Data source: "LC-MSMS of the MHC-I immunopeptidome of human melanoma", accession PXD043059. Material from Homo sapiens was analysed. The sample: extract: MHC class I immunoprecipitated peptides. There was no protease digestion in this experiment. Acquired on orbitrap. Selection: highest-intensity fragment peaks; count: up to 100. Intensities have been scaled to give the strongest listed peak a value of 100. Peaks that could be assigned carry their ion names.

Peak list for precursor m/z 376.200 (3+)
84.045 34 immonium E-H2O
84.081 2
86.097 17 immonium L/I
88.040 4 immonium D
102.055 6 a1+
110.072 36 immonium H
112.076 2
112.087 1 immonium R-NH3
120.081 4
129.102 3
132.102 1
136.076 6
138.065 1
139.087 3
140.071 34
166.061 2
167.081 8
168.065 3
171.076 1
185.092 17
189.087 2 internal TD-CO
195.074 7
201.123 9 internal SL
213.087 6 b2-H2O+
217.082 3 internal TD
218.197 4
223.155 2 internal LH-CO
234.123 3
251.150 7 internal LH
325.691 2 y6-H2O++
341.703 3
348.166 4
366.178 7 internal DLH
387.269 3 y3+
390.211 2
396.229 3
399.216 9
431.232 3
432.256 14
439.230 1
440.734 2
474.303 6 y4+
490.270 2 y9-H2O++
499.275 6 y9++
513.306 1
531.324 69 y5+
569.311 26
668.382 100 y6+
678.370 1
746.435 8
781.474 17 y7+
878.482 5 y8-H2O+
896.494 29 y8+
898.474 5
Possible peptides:
1. ETDLHGSLRV, probability 99%
PTMs: none
Elemental formula: C47H79N15O17
Matched intensity: 67%
Backbone bonds with an ion: 7 of 9
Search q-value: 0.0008
Source protein: Ubiquitin-conjugating enzyme E2 Z (UBE2Z, Q9H832)
Location: 345-354
Neutral mass: 1125.578 Da
Order not fixed by the main ion series: L8-V10